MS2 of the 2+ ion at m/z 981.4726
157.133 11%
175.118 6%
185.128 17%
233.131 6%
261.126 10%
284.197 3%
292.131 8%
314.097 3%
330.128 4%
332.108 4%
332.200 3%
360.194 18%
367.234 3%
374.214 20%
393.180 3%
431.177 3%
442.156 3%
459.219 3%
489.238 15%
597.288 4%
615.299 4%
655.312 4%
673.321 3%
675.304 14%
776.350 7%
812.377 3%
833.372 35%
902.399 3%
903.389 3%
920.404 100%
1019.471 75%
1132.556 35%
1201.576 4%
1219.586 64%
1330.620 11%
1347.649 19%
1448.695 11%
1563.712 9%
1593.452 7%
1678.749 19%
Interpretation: ALVDDTQSLVSGTGEDQAR
Confidence: 0.99
Mods: none; Molecular formula: C79H132N24O34; Precursor error: -1.6 ppm; Intensity explained: 87%; Backbone bonds with an ion: 15 of 18; Order not fixed by the main ion series: A1-L2, G14-E15, Q17-A18
What each peak is:
175.12  y1
374.21  y3
489.24  y4
675.30  y6
776.35  y7
833.37  y8
920.40  y9
1019.47  y10
1132.56  y11
1219.59  y12
1347.65  y13
1448.70  y14
1563.71  y15
1678.75  y16
185.13  b2
284.20  b3
615.30  b6
902.40  y9-H2O
1201.58  y12-H2O
1330.62  y13-NH3
597.29  b6-H2O
812.38  b8-H2O
157.13  a2
314.10  internal DDT-H2O
330.13  internal VDD
332.11  internal DDT
431.18  internal VDDT

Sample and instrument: Organism: Schistosoma mansoni. The sample: material: esophageal fragment of adult worm; time: adult, 45 days after mouse infection. The proteins underwent trypsin digestion. MS/MS acquired on Q Exactive HF.